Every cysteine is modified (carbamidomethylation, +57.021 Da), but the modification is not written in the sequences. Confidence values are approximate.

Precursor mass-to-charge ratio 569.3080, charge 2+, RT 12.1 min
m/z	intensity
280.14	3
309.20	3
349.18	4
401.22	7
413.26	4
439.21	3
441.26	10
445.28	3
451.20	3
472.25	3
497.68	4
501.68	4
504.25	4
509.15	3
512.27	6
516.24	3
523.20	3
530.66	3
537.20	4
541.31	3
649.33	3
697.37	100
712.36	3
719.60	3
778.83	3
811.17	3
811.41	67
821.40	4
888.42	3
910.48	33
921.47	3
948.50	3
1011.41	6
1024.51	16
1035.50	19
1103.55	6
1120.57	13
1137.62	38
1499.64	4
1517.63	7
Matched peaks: 401.22 -> y3+, 472.25 -> y4+, 697.37 -> y6+, 349.18 -> y6++, 811.41 -> y7+, 910.48 -> y8+, 504.25 -> y9-NH3++, 309.20 -> b3-H2O+, 649.33 -> b6-NH3+
Ranked matches: {"INVNPQAPER": "99%"}
Modified residues: none
Formula: C48H80N16O16
Intensity explained: 54%
Backbone bonds with an ion: 5 of 9
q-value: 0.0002
Protein: Polymer-forming cytoskeletal protein (AM587_10008320, W2NW37)
Position in protein: 175-184
Order taken from the database: I1-N2, P5-Q6, P8-R10

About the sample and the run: This one is from Phytophthora nicotianae. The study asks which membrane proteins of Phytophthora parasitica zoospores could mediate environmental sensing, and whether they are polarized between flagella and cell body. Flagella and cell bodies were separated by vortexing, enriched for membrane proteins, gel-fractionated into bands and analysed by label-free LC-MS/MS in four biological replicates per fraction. Flagella and cell bodies separated, membrane proteins enriched (Mem-PER kit), SDS-PAGE gel bands trypsin-digested, C18 desalted; nanoElute C18 Aurora column, timsTOF Pro, positive DDA-PASEF, PEAKS label-free quantification. Recorded for this sample: material: zoospore flagella membrane fraction; time: zoospore stage; medium: V8 liquid medium, then 2% water agar for 7 days, zoospores released in water; extract: membrane-enriched (Mem-PER), SDS-PAGE gel band in-gel tryptic digest. Digestion was done with trypsin. Instrument for these spectra: timsTOF Pro.